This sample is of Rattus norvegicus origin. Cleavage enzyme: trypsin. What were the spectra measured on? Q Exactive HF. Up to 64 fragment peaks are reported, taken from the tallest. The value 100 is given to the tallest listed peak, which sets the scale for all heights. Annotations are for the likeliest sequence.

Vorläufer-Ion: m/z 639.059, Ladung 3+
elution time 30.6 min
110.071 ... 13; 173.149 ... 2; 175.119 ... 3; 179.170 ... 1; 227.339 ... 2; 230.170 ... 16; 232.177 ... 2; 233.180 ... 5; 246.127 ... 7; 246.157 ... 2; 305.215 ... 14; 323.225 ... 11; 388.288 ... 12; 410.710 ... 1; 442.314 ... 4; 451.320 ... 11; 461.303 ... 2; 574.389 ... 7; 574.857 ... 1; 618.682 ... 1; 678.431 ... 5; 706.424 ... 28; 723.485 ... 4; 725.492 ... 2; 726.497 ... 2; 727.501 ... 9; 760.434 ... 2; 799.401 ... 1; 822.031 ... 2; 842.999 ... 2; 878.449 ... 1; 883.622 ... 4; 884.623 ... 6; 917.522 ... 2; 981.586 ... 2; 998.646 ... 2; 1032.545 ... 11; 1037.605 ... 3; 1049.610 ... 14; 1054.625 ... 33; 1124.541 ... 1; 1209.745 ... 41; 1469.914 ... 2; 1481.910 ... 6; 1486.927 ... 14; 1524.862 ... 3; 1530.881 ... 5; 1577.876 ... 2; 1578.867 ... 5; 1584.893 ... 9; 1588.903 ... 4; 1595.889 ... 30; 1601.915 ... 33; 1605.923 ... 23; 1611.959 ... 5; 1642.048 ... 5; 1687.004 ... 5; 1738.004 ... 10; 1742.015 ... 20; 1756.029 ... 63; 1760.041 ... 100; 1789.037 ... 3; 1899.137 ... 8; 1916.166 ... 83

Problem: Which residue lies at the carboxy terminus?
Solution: The residue is lysine (K).

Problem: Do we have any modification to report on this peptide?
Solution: Yes. Reportable: carbamidomethylation on C1, a TMTpro tag on K3, a TMTpro tag on K7 and a TMTpro tag on K8.

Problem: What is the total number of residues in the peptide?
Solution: Peptide length = 8 residues.

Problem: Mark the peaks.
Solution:
  451.320 y1
  883.622 y2
  442.314 y2(2+)
  998.646 y3
  1209.745 y5
  1642.048 y6
  706.424 b3
  917.522 b5
  1032.545 b6
  246.127 a2
  678.431 a3
  305.215 tag ion

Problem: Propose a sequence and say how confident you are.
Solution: C[Carbamidomethyl]IK[TMTpro]PNDK[TMTpro]K[TMTpro]
Chance of being right: 95%
Other candidates: nothing close

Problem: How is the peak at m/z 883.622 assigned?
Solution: It is y2 at m/z 883.622: the last 2 residues (KK), charge 1+.

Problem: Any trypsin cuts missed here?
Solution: Cleavage was missed after K7, for a total of 1.

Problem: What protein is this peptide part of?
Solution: Unconventional myosin-Ib (Myo1b, Q05096), residues 595 to 602; it is shared, with other genes numbering 1.